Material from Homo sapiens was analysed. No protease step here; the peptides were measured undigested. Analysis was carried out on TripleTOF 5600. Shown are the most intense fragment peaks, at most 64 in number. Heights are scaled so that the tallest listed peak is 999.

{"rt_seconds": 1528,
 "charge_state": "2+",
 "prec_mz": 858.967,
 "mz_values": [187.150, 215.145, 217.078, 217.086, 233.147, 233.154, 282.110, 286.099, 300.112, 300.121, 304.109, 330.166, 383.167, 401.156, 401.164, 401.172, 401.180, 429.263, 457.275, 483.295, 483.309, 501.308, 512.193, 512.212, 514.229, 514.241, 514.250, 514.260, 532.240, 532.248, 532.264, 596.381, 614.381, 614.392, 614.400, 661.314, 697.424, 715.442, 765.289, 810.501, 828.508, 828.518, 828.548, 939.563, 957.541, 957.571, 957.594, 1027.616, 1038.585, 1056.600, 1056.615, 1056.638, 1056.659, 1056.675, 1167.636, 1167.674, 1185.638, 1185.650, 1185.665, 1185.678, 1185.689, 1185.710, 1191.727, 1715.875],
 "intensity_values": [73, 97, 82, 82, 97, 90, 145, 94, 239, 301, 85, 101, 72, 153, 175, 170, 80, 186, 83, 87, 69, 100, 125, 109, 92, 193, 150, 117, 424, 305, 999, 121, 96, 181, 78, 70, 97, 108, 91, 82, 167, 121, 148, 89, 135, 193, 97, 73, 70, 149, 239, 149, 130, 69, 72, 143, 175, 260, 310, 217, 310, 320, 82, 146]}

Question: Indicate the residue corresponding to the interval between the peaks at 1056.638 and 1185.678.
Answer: Difference 129.040, in line with glutamate (E) (residue mass 129.043).

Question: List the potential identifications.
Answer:
  LTGKTITLEVEPSDTI 99%

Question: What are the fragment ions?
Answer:
ion	m/z
y2	233.147
PSD-H2O internal	282.110
PSD internal	300.121
y3-H2O	330.166
PSDT internal	401.172
b5-H2O	483.295
b5	501.308
y5-H2O	514.250
y5	532.264
b6-H2O	596.381
b6	614.392
y6	661.314
b7-H2O	697.424
b7	715.442
b8-H2O	810.501
b8	828.518
b9-H2O	939.563
b9	957.571
b10	1056.638
b11-H2O	1167.674
b11	1185.678

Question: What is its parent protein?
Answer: Ubiquitin-ribosomal protein eL40 fusion protein (UBA52, P62987), residues 8 to 23 (not unique: other genes encoding it, 3).

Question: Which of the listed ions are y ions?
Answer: y2, y5 and y6.